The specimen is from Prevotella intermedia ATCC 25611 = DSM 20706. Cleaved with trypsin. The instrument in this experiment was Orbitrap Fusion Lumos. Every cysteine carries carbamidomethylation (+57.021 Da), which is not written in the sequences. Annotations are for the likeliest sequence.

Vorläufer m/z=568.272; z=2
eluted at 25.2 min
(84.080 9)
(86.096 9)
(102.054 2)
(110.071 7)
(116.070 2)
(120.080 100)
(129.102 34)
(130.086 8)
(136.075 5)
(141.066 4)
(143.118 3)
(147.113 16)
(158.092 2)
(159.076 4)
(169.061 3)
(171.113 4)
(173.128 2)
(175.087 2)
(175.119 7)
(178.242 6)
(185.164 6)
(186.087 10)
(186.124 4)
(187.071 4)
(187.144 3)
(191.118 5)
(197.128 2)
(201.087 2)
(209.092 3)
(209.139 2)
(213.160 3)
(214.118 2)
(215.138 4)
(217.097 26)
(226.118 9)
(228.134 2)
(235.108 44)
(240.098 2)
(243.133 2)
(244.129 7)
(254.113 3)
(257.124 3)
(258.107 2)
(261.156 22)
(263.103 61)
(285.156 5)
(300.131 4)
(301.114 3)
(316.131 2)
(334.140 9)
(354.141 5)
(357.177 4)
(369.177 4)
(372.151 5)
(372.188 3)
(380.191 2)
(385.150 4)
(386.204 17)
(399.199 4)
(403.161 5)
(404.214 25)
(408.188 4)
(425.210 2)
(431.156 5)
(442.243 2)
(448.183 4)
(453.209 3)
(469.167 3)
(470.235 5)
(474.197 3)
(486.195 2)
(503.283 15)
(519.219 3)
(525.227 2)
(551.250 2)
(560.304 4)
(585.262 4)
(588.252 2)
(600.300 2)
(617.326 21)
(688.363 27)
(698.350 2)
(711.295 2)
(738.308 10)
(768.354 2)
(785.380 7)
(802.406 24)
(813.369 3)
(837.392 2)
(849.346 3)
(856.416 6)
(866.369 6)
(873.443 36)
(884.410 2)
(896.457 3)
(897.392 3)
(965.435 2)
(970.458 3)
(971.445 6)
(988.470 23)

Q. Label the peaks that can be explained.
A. y1 +K at 147.113 | y2 +N at 261.156 | y3 +E[+14.0157] at 404.214 | y4 +V at 503.283 | y5 +N at 617.326 | y6 +A at 688.363 | y7 +N at 802.406 | y8 +A at 873.443 | y9 +D at 988.470 | b2 +FD at 263.103 | b3 +A at 334.140 | b4 +N at 448.183 | b5 +A at 519.219 | y1-H2O at 129.102 | y1-NH3 at 130.086 | y2-NH3 at 244.129 | y3-H2O at 386.204 | y5-NH3 at 600.300 | y7-NH3 at 785.380 | y8-NH3 at 856.416 | y9-H2O at 970.458 | y9-NH3 at 971.445 | b3-H2O at 316.131 | b4-NH3 at 431.156 | a2 at 235.108 | internal-AN-CO at 158.092 | internal-DA-CO at 159.076 | internal-AN at 186.087 | internal-NV-CO at 186.124 | internal-DA at 187.071 | internal-NV at 214.118 | internal-VE[+14.0157]-CO at 215.138 | internal-E[+14.0157]N-H2O at 240.098 | internal-VE[+14.0157] at 243.133 | internal-ANA at 257.124 | internal-E[+14.0157]N at 258.107 | internal-ANV at 285.156 | internal-NAN at 300.131 | internal-DAN at 301.114 | internal-NVE[+14.0157] at 357.177 | internal-DANA at 372.151 | internal-NANV at 399.199 | K-NH3 immonium at 84.080 | F immonium at 120.080

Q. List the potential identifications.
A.
1. FDANANVE[+14.0157]NK - 90%